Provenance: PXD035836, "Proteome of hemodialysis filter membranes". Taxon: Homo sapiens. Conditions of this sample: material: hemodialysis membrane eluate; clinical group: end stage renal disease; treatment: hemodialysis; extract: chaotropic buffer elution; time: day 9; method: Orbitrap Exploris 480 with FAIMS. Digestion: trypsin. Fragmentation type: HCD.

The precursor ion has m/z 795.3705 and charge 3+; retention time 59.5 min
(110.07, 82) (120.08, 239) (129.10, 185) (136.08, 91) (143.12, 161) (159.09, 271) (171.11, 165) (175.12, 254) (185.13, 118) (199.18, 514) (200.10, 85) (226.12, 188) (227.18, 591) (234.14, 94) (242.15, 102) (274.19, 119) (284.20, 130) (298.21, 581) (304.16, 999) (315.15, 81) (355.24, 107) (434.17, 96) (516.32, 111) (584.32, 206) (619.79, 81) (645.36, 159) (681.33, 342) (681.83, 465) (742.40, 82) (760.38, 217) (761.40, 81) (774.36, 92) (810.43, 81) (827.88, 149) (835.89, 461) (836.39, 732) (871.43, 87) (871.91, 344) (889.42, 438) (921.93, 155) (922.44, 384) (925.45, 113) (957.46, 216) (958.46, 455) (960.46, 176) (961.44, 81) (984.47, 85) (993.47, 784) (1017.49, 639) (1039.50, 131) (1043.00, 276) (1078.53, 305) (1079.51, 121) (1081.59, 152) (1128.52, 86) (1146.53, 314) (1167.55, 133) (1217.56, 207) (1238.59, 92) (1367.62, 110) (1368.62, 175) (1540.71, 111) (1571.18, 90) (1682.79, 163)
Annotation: y1 175.12; y2 274.19; y4 516.32; y5 645.36; y6 760.38; y7 889.42; y8 960.46; y9 1017.49; y10 1146.53; y11 1217.56; y20++ 1128.52; b3 315.15; b5 584.32; b7 810.43; b8 925.45; b10 1039.50; b11 1167.55; b12 1238.59; b12++ 619.79; b13 1367.62; y7-H2O 871.43; W immonium 159.09; b13 isotope 1368.62
Assignment: AGWLRPEDGGQAEGAEDELEVR [almost certain]
Elemental formula: C100H154N30O38
Calculated mass: 2383.1040 Da
Precursor error: -6.0 ppm
Share of listed intensity explained: 29%
Cleavages seen: 16 of 21
Protein match: Appetite-regulating hormone (GHRL, Q9UBU3)
Species: Homo sapiens
Precursor neutral mass: 2383.090 Da
Cleavage: one end was not made by the enzyme
Order not fixed by the main ion series: A1-G2, L4-R5, P6-E7, L19-E20